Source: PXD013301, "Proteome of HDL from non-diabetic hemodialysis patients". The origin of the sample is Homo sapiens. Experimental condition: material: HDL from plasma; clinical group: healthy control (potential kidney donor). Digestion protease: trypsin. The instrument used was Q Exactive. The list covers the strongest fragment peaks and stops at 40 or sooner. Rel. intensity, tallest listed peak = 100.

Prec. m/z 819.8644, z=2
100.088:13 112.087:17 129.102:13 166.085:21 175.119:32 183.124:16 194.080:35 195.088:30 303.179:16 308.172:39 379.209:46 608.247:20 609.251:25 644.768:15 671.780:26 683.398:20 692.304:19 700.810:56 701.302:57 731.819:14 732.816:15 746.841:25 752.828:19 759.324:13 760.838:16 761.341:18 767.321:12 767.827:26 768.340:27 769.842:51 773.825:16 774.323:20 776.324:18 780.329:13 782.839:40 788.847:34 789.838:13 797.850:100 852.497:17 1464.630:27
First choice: no reliable match
Neutral mass: 1637.714 Da